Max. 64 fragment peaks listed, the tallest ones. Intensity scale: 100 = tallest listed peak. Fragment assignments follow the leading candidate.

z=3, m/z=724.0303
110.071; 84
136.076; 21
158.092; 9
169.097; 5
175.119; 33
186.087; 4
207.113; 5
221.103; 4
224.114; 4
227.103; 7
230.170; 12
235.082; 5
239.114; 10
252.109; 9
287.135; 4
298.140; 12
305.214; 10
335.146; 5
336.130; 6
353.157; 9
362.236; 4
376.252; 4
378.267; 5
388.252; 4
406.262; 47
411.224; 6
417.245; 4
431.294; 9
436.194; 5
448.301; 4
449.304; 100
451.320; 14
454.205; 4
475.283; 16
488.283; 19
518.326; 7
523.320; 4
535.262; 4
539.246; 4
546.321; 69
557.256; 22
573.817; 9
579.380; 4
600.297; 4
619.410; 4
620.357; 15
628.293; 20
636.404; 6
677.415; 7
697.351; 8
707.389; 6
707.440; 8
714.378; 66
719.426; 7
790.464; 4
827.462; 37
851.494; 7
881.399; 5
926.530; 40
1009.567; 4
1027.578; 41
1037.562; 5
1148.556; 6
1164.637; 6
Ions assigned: {"y1 +R": 175.12, "y3 +LE": 417.25, "y4 +A": 488.28, "y6 +PE": 714.38, "y7 +L": 827.46, "y8 +V": 926.53, "y9 +T": 1027.58, "y10 +H": 1164.64, "b1 +[TMTpro]-T": 406.26, "b2 +C[Trioxidation]": 557.26, "b3 +A": 628.29, "y1-NH3": 158.09, "y2-NH3": 287.14, "y6-NH3": 697.35, "y9-H2O": 1009.57, "y10-H2O++": 573.82, "b2-H2O": 539.25, "a1": 378.27, "a3": 600.30, "int. HT-H2O": 221.10, "int. NH-CO": 224.11, "int. PE": 227.10, "int. HT": 239.11, "int. NH": 252.11, "int. PEA": 298.14, "int. TNH-H2O": 335.15, "int. TNH": 353.16, "int. LPEA": 411.22, "int. TNHT": 454.21, "imm H": 110.07, "imm Y": 136.08, "tag ion": 305.21}
Candidates, best first: {"[TMTpro]-TC[Trioxidation]AYTNHTVLPEALER": "fairly high, 90%"}
Modified residues: a TMTpro tag on the N-terminus and trioxidation on C2
Formula: C86[13C]7H149N23[15N]2O32S
Mass error: -0.3 ppm
Share of listed intensity explained: 61%
Neutral mass: 2169.069 Da
Stretches of unproven order: Y4-N6, P11-E12, L14-E15

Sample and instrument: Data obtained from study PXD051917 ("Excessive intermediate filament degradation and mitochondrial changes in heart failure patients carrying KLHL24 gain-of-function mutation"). organism=Homo sapiens. The protease used was trypsin. Precursors were fragmented using HCD; instrument: Orbitrap Exploris 480.